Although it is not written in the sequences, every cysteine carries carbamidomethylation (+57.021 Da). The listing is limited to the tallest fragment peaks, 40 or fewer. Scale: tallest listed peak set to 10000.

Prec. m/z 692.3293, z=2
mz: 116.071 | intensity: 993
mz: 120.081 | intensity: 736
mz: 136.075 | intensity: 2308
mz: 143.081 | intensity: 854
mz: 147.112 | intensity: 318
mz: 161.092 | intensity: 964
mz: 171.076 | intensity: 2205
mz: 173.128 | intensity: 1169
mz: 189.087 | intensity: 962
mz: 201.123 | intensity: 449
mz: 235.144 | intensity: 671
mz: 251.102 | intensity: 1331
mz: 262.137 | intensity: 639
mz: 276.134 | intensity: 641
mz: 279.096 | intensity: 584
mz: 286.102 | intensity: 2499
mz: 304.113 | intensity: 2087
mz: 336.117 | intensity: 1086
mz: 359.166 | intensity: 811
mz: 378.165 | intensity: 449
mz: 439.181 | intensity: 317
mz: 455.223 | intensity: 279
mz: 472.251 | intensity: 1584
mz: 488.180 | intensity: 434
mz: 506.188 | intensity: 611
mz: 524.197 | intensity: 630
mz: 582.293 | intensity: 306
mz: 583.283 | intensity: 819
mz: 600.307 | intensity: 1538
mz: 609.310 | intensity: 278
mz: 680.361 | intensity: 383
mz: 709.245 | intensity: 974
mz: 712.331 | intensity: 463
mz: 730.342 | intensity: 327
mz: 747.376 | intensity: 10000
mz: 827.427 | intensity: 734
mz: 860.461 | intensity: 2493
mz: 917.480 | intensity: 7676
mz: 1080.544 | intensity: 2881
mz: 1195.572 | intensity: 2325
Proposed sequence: STDYGIFQIN[Ammonia-loss]SR (prob. 0.70)
Peak annotations: y6 (747.376), y8 (917.480), y9 (1080.544), b3-H2O (286.102), y7 (860.461), y10 (1195.572), imm(Y) (136.075), b2-H2O (171.076), b3 (304.113), y4 (472.251), y5 (600.307), internal DY-CO (251.102), internal DYG (336.117), a2 (161.092), b2 (189.087), y5-NH3 (583.283), y3 (359.166), imm(F) (120.081), internal FQ (276.134), b5 (524.197), b5-H2O (506.188), internal DY (279.096), y5-H2O (582.293), y4-NH3 (455.223)

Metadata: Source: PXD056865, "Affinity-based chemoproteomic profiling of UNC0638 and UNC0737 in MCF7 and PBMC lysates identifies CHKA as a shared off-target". Organism of origin: Homo sapiens. Experimental condition: strain: peripheral blood mononuclear cells; material: whole cell lysate; extract: affinity pull-down on immobilised UNC0965 (biotinylated UNC0638). The protein sample was treated with trypsin for digestion. Instrument of acquisition: Q Exactive. The software merged each recognised isotope cluster into one peak at charge 1.